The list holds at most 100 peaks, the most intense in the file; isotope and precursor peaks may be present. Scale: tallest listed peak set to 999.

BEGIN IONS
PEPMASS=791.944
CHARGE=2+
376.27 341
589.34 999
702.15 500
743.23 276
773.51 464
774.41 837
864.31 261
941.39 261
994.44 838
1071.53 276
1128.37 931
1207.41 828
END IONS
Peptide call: DLLLGLQQLNVDNK
How sure: high, 90%
Backbone bonds with an ion: 5 of 13 | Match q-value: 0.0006 | Order not shown by the fragments: D1-L4, L6-Q8, N10-V11, D12-K14
Peaks accounted for: 376.27 y3, 589.34 y5, 702.15 y6, 864.31 b8-NH3, 941.39 y8-NH3, 994.44 b9, 1071.53 y9, 1128.37 y10, 1207.41 b11

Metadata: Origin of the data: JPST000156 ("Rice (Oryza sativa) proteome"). The sample was taken from Oryza sativa. The sample: material: undifferentiated cultured cells; extract: tryptic digest. The digesting enzyme was trypsin. Note that the instrument was LTQ Orbitrap. The fragment scans are low resolution (about ±0.5 m/z).